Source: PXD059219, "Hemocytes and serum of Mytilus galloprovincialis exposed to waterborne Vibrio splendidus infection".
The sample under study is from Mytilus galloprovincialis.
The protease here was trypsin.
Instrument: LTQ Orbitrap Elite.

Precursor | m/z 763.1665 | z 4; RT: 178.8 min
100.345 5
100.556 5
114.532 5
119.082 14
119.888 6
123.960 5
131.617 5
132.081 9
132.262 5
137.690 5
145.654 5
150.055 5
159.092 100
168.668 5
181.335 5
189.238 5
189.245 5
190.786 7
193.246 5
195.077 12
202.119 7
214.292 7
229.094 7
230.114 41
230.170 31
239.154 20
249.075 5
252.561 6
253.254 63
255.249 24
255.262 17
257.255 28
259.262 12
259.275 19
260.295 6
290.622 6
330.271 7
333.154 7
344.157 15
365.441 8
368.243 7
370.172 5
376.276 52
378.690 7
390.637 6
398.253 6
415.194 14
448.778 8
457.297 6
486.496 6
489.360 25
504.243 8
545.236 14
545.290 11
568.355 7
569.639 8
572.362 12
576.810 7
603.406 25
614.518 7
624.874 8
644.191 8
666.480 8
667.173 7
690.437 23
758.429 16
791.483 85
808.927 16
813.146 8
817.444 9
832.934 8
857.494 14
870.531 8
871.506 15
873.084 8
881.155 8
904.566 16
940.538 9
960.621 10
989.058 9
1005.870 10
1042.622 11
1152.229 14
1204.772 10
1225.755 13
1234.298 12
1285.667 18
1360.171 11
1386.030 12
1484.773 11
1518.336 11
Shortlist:
1. TQNAFLADVK[TMT6plex]DVAENNWITSNLK[TMT6plex] - high, 90%
Elemental formula: C130[13C]8H219N33[15N]2O42
Calculated mass: 3048.6286 Da
Precursor error: +2.7 ppm
Matched intensity: 38%
Backbone bonds with an ion: 9 of 22
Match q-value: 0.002
Species: Mytilus galloprovincialis
Order not fixed by the main ion series: T1-Q2, F5-W17
Explained peaks: imm. W = 159.092, y5 = 791.483, y1 = 376.276, b2 = 230.114, intact tag = 230.170, y2 = 489.360, y3 = 603.406, y4 = 690.437, y6 = 904.566, b3 = 344.157, b5-NH3 = 545.236, b4 = 415.194, int(DVK[TMT6plex]) = 572.362, a2 = 202.119, int(NAF) = 333.154